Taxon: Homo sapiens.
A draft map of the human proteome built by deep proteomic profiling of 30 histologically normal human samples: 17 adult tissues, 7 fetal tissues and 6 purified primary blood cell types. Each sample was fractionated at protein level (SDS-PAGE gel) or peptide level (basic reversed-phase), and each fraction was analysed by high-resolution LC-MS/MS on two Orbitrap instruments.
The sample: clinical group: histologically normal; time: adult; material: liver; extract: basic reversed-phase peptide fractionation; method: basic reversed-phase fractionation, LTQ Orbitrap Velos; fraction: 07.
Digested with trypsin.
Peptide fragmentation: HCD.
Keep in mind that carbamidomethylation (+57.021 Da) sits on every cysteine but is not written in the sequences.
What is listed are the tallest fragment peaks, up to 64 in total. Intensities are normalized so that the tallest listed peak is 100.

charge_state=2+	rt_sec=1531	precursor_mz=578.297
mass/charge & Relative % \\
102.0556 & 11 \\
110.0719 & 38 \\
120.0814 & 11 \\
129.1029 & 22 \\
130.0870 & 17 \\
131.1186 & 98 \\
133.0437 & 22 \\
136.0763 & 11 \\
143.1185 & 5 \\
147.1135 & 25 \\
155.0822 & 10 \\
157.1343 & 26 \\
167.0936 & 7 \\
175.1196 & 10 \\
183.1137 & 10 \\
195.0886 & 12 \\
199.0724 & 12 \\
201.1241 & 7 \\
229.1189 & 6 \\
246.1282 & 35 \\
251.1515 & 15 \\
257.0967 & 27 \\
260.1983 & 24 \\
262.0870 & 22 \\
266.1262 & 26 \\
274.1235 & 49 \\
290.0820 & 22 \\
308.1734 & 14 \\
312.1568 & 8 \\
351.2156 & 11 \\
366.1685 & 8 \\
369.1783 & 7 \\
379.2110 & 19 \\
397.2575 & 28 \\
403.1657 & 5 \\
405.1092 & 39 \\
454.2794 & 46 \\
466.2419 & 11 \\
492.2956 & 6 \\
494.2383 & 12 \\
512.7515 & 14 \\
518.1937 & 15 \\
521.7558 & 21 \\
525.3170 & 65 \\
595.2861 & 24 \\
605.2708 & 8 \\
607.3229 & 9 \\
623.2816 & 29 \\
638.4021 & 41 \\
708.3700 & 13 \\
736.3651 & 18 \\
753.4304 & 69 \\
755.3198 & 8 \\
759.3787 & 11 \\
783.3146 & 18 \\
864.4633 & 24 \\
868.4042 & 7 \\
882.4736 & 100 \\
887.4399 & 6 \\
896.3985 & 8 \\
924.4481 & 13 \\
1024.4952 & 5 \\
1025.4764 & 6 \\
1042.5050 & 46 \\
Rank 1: LCEN(deam)IAGHLK [very high, 99%]
Molecular formula: C49H82N14O16S
Calculated mass: 1154.5754 Da
Matched intensity: 68%
Protein: Catalase (CAT, P04040)
Residues: 459-468
Species: Homo sapiens
Stretches of unproven order: none
Marked peaks: 882.4736 y8 | 753.4304 y7 | 525.3170 y5 | 274.1235 b2 | 454.2794 y4 | 1042.5050 y9 | 638.4021 y6 | 405.1092 int(CEN(deam)) | 110.0719 H immonium | 246.1282 a2 | 397.2575 y3 | 266.1262 int(AGH) | 147.1135 y1 | 864.4633 y8-H2O | 260.1983 y2 | 129.1029 y1-H2O | 133.0437 C(cam) immonium | 290.0820 int(CE) | 262.0870 int(CE-CO) | 521.7558 y9^2 | 379.2110 int(IAGH) | 130.0870 y1-NH3 | 518.1937 b4 | 251.1515 int(HL) | 512.7515 y9-H2O^2 | 308.1734 int(GHL) | 195.0886 int(GH) | 102.0556 E immonium | 896.3985 b8 | 167.0936 int(GH-CO) | 868.4042 a8 | 201.1241 int(N(deam)I-CO) | 1025.4764 y9-NH3 | 229.1189 int(N(deam)I) | 1024.4952 y9-H2O | 403.1657 b3